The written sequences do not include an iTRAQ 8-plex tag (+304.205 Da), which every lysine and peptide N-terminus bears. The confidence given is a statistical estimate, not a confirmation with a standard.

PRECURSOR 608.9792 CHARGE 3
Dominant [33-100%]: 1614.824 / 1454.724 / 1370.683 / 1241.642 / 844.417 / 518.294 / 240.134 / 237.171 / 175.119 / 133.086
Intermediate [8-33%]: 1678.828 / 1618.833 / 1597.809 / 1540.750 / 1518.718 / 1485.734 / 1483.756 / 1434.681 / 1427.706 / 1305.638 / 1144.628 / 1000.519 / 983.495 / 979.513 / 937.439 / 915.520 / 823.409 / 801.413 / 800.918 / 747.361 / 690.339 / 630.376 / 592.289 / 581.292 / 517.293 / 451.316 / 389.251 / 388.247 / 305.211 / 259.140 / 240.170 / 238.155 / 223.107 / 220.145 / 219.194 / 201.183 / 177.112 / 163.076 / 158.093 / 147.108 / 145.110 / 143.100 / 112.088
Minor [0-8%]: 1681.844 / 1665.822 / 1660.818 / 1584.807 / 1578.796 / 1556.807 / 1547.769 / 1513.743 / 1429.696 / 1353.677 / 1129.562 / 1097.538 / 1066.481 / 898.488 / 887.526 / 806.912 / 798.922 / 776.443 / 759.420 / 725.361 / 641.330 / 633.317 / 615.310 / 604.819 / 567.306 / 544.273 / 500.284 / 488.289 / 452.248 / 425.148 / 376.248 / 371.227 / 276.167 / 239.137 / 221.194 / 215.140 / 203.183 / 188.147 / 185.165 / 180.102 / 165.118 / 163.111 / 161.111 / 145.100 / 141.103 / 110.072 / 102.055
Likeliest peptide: M(+15.99)ELERPGGN(+0.98)EITR via the M+2 peak 90%
Modifications: oxidation on M1 and deamidation on N9; Theoretical neutral mass: 1821.9198 Da; Intensity explained: 43%; Backbone bonds with an ion: 12 of 12; Protein match: Fibrinogen alpha chain (FGA, P02671); Organism: Homo sapiens; Order taken from the database: none
Interpreted peaks: 102.055 [imm(E)], 112.088 [imm(R-NH3)], 158.093 [y1-NH3], 175.119 [y1], 259.140 [y2-NH3], 276.167 [y2], 305.211 [intact tag], 389.251 [y3], 452.248 [b1], 500.284 [y4-H2O], 517.293 [b2-CH4SO], 518.294 [y4], 567.306 [b7^2+], 581.292 [b2], 615.310 [y5-H2O], 630.376 [b3-CH4SO], 633.317 [y5], 690.339 [y6], 747.361 [y7], 759.420 [b4-CH4SO], 844.417 [y8], 915.520 [b5-CH4SO], 979.513 [b5], 983.495 [y9-NH3], 1000.519 [y9], 1129.562 [y10], 1241.642 [b9-CH4SO], 1305.638 [b9], 1353.677 [y12-H2O], 1370.683 [b10-CH4SO], 1434.681 [b10], 1547.769 [b11]

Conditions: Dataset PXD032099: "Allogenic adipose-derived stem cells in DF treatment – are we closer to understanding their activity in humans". In terms of species, the sample is from Homo sapiens. The sample: material: wound scraping; clinical group: neuropathic diabetic foot ulcer. The protein sample was treated with trypsin for digestion. Data acquired on Q Exactive. These are deconvoluted peaks, so an ion of higher charge, the precursor included, can appear at its 1+ m/z.